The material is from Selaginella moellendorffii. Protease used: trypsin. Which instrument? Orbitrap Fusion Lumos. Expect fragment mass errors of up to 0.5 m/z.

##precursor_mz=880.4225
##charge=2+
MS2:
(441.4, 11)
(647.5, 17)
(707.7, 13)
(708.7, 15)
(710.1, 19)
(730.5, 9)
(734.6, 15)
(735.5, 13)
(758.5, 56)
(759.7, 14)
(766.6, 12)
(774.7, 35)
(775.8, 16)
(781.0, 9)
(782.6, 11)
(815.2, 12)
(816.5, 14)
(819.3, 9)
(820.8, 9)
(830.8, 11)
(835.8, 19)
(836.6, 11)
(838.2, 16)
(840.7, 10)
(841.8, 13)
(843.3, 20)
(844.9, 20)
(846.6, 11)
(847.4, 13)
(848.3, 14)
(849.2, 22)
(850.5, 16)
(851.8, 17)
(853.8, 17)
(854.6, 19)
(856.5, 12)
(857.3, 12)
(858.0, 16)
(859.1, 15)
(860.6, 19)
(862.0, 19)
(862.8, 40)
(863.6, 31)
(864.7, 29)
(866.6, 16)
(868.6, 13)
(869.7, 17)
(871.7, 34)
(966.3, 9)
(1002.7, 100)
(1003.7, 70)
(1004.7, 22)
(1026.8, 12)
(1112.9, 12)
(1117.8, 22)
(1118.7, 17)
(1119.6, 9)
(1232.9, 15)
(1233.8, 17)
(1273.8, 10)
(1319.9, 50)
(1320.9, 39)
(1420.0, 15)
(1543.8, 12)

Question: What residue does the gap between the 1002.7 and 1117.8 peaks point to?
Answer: That is a gap of 115.1, so it matches aspartate (D) (residue mass 115.0).

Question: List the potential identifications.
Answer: IVEVSDDPGNSSNDLAK
How sure: firm, 99%
Runners-up: none

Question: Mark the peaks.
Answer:
y6	647.5
y7 +S	734.6
y10 +PGN	1002.7
y11 +D	1117.8
y12 +D	1232.9
y13 +S	1319.9
y14 2+ +V	710.1
y15 2+ +E	774.7
b4	441.4
b7 +SDD	758.5
b10 +PGN	1026.8
a7	730.5
precursor-H2O 2+	871.7
b7 13C	759.7
y10 13C	1003.7
y11 13C	1118.7
y13 13C	1320.9

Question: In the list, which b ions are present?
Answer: b4, b7 and b10.

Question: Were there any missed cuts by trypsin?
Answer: There are none.